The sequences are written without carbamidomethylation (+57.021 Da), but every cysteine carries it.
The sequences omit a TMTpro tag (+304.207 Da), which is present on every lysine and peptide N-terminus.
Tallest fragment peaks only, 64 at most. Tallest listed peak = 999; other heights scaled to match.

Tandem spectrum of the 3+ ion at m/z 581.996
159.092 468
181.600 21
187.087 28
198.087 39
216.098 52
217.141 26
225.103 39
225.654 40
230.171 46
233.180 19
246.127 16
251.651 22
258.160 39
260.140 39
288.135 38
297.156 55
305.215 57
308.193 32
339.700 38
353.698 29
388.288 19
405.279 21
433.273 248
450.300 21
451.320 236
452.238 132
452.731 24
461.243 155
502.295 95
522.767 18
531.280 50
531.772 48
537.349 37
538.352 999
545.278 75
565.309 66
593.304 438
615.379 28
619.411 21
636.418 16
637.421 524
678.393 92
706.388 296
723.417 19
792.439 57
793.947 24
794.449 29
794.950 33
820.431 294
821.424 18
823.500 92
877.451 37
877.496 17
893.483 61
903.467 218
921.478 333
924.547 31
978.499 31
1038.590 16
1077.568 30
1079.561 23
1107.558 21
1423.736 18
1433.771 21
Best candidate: QCINTWVSK
Reliability: 0.99
Competing matches: -
Modified residues: only the fixed ones; Calculated mass: 1742.9635 Da; Intensity explained: 77%; Cleavages seen: 8 of 8; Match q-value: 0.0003; Source protein: R86 (Serpinb9b, Q9DAV6); Measured neutral mass: 1742.966 Da
Peak assignments: 159.09 Imm-W, 198.09 internal NT-H2O, 216.10 internal NT, 260.14 internal TW-CO, 288.14 internal TW, 305.22 tag ion, 405.28 a1, 433.27 b1, 451.32 y1, 538.35 y2, 565.31 a2, 593.30 b2, 619.41 y3-H2O, 637.42 y3, 678.39 a3, 706.39 b3, 792.44 a4, 820.43 b4, 823.50 y4, 893.48 a5, 903.47 b5-H2O, 921.48 b5, 924.55 y5, 1038.59 y6, 1079.56 a6, 1107.56 b6

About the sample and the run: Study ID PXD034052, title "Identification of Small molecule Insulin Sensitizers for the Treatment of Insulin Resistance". The sample derives from Mus musculus. Experimental condition: multiplex: pooled TMTpro-16plex channels of mixed experimental conditions. Digestion of the proteins employed trypsin. Fragmentation was carried out by HCD, with Orbitrap Eclipse as the instrument.